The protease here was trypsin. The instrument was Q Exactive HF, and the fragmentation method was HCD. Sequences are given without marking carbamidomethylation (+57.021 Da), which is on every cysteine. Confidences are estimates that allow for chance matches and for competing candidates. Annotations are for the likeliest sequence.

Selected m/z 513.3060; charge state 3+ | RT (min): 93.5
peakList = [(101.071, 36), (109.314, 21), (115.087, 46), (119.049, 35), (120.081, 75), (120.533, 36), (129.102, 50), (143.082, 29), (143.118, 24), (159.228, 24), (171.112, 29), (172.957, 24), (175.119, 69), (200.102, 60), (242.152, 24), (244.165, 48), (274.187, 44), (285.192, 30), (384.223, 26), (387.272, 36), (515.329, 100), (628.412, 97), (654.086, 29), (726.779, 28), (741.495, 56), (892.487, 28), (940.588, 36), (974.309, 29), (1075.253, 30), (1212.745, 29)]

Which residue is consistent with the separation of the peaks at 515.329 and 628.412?
That is a gap of 113.083, so it matches leucine or isoleucine (L/I) (residue mass 113.084).

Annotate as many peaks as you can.
y1+ +R at 175.119, y2+ +V at 274.187, y3+ +L at 387.272, y4+ +Q at 515.329, y5+ +L at 628.412, y6+ +L at 741.495, y9+ +GAA at 940.588, b2+ +AA at 143.082, b3+ +G at 200.102, b11-H2O+ at 892.487, a2+ at 115.087, GL-CO internal at 143.118, GL internal at 171.112, LQ internal at 242.152, imm(Q) at 101.071

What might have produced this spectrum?
AAGLGDLGAALLQLVR [firm]

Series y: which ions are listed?
y1, y2, y3, y4, y5, y6 and y9.

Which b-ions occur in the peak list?
b2 and b3.